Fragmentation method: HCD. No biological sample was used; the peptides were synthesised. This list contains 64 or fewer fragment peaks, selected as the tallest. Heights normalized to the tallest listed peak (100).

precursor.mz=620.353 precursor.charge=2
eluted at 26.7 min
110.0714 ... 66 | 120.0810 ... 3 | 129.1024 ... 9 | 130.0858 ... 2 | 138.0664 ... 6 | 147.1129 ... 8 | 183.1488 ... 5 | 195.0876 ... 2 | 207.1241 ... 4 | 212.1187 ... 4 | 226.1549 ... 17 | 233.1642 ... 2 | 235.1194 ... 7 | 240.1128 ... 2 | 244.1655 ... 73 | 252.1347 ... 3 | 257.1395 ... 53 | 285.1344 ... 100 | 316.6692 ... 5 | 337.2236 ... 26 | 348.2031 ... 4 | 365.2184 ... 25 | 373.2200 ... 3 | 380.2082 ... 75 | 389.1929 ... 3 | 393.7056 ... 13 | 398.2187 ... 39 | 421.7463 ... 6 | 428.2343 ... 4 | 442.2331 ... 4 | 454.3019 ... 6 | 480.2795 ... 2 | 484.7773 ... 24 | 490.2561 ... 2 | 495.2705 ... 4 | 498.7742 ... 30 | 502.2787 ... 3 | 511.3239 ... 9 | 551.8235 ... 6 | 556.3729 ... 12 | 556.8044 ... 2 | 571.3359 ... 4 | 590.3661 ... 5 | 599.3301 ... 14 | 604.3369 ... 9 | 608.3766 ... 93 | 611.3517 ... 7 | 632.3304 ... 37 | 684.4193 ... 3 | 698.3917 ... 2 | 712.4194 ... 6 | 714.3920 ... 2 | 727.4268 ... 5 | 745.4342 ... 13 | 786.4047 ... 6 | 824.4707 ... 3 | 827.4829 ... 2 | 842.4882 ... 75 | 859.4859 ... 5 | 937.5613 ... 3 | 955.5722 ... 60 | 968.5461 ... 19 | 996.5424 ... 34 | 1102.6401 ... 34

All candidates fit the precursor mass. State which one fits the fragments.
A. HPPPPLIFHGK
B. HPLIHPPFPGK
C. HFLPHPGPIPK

Option: C; peptide: HFLPHPGPIPK.

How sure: 99%
Ions assigned: b2 285.1344, y6 608.3766, b3-H2O 380.2082, y8 842.4882, y2 244.1655, H immonium 110.0714, y9 955.5722, a2 257.1395, b3 398.2187, b5 632.3304, b9 996.5424, y10 1102.6401, b9^2+ 498.7742, int. PGPI 365.2184, a9 968.5461, y2-H2O 226.1549, int. PHPGPI 599.3301, y7 745.4342, b7^2+ 393.7056, y1-H2O 129.1024, a5 604.3369, y5 511.3239, y1 147.1129, prec-H2O^2+ 611.3517, int. PH 235.1194, b7 786.4047, y8^2+ 421.7463, y4 454.3019, y10^2+ 551.8235, b5^2+ 316.6692, b8^2+ 442.2331, int. LPH 348.2031, int. PH-CO 207.1241, b4 495.2705, int. PGP 252.1347, int. PHPG 389.1929, F immonium 120.0810, y7^2+ 373.2200, y1-NH3 130.0858